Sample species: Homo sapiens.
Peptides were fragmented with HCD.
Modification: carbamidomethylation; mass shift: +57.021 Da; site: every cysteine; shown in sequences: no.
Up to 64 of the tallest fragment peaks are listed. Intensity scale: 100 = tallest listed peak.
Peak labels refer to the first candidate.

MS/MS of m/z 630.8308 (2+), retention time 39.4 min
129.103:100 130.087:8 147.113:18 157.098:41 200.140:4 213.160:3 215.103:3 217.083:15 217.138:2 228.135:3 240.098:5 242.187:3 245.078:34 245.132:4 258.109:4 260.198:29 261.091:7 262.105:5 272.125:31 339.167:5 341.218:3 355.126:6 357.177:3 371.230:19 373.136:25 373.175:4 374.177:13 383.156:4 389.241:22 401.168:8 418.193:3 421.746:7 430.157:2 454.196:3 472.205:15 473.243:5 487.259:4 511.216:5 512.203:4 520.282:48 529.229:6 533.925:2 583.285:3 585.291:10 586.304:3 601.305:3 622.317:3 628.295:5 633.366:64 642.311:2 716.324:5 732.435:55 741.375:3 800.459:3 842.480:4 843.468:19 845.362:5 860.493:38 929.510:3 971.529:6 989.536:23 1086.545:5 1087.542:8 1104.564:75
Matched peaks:
129.103 a2
130.087 y1-NH3
147.113 y1
157.098 b2
200.140 internal QV-CO
213.160 internal VL
215.103 internal VD
217.083 internal DE-CO
217.138 internal LM-CO
228.135 internal QV
240.098 internal EQ-H2O
242.187 y2-H2O
245.078 internal DE
245.132 internal LM
258.109 internal EQ
260.198 y2
261.091 internal ME
272.125 b3
339.167 internal EQV-H2O
341.218 internal QVL
355.126 internal DEQ-H2O
357.177 internal EQV
371.230 y3-H2O
373.136 internal DEQ
373.175 a4
374.177 internal LME
383.156 b4-H2O
389.241 y3
401.168 b4
421.746 y7-H2O++
472.205 internal VDEQ
473.243 internal VLME
487.259 internal LMEL
511.216 b5-H2O
512.203 b5-NH3
520.282 y4
529.229 b5
622.317 prec-NH3++
628.295 b6
633.366 y5
732.435 y6
741.375 b7
842.480 y7-H2O
843.468 y7-NH3
860.493 y7
971.529 y8-H2O
989.536 y8
1086.545 y9-H2O
1087.542 y9-NH3
1104.564 y9
Matches:
1. GVDEQVLMELK (confidence 99%)
Mods: none; Formula: C54H93N13O19S; Theoretical neutral mass: 1259.6431 Da; Error: +3.1 ppm; Intensity explained: 94%; Backbone bonds with an ion: 9 of 10; From protein: Transcription initiation factor IIA subunit 1 (GTF2A1, P52655); Species: Homo sapiens; Stretches of unproven order: G1-V2